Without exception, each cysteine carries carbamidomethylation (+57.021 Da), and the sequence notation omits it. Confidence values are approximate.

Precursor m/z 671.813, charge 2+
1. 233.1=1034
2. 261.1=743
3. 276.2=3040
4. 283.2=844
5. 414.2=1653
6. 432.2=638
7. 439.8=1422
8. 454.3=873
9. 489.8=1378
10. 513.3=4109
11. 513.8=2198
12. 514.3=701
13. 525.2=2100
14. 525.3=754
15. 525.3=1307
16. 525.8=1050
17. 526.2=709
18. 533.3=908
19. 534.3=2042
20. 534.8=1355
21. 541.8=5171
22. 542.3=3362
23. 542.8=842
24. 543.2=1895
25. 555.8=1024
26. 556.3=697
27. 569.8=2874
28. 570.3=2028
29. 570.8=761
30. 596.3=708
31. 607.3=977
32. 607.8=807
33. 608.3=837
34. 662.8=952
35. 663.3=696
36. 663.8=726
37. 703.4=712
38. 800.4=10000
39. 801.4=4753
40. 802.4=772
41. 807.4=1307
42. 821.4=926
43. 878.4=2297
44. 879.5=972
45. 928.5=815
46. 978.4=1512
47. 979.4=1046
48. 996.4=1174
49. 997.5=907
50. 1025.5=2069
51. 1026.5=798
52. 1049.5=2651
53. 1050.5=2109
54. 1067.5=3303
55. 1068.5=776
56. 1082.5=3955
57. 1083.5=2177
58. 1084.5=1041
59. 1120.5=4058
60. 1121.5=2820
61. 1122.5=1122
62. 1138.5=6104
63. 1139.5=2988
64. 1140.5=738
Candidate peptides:
1) EMGPQPRAEAAW (0.99)
Calculated monoisotopic mass: 1341.6136 Da | Source protein: S-arrestin (SAG, P10523) | Location: 187-198 | Taxon: Homo sapiens
Annotated peaks:
| m/z | ion |
|---|---|
| 233.1 | a2 |
| 261.1 | b2 |
| 276.2 | y2 |
| 513.3 | y9++ |
| 525.2 | b5-H2O |
| 534.3 | b10++ |
| 541.8 | y10++ |
| 543.2 | b5 |
| 569.8 | b11++ |
| 607.3 | y11++ |
| 662.8 | precursor-H2O++ |
| 703.4 | y6 |
| 800.4 | y7 |
| 801.4 | y7 isotope |
| 928.5 | y8 |
| 978.4 | b9-H2O |
| 996.4 | b9 |
| 997.5 | b9 isotope |
| 1025.5 | y9 |
| 1026.5 | y9 isotope |
| 1049.5 | b10-H2O |
| 1067.5 | b10 |
| 1068.5 | b10 isotope |
| 1082.5 | y10 |
| 1083.5 | y10 isotope |
| 1120.5 | b11-H2O |
| 1138.5 | b11 |
| 1139.5 | b11 isotope |

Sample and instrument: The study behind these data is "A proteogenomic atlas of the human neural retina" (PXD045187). Derived from Homo sapiens. Conditions of this sample: material: neural retina; clinical group: healthy (no visual impairment). The digestion used chymotrypsin. Acquired on timsTOF Pro 2. The fragment scans are low resolution (about ±0.5 m/z).